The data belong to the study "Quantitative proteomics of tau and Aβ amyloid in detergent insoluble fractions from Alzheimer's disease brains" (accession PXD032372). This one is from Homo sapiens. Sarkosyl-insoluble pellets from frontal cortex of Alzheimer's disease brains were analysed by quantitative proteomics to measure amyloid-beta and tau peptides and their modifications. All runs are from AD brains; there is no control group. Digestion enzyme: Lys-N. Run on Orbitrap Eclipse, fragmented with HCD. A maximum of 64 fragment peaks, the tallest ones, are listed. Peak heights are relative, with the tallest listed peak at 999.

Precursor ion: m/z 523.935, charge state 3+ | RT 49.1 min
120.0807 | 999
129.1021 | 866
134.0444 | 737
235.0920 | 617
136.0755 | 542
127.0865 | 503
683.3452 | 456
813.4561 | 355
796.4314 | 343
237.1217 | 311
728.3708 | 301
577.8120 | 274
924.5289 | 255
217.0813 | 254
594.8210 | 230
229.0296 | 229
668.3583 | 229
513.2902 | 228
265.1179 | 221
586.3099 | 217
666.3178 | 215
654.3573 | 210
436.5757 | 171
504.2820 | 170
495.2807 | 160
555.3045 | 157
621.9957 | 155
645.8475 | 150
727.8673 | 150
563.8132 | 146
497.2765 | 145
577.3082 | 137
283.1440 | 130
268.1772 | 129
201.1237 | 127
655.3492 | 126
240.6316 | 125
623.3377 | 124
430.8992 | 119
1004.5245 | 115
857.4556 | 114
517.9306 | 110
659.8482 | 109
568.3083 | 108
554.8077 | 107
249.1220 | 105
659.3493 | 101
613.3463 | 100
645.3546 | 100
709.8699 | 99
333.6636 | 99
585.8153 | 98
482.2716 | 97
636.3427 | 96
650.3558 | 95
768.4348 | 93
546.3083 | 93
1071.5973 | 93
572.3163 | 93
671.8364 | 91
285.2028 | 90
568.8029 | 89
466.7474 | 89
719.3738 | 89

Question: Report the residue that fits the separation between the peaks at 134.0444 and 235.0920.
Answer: For a gap of 101.0476, the match is threonine (T), with residue mass 101.0477.

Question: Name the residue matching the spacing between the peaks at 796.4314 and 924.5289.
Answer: It works out to 128.0975, which fits lysine (K) (residue mass 128.0950).

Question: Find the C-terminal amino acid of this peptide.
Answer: Aspartate (D).

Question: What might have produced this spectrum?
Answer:
* KRPDADLKTYFTD | confident

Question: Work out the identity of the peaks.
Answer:
120.0807 F immonium
134.0444 y1
136.0755 Y immonium
217.0813 y2-18
235.0920 y2
237.1217 int. TY-28
240.6316 b4-17^2
249.1220 int. FT
265.1179 int. TY
268.1772 b2-17
285.2028 b2
333.6636 b6-17^2
504.2820 b9-18^2
513.2902 b9^2
517.9306 parent-18^3
585.8153 b10-18^2
586.3099 b10-17^2
594.8210 b10^2
655.3492 a6
659.3493 b11-18^2
659.8482 b11-17^2
666.3178 b6-17
668.3583 b11^2
683.3452 b6
709.8699 b12-18^2
768.4348 a7
796.4314 b7
924.5289 b8

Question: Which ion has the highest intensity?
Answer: The peak at m/z 120.0807 is F immonium: the immonium ion of phenylalanine.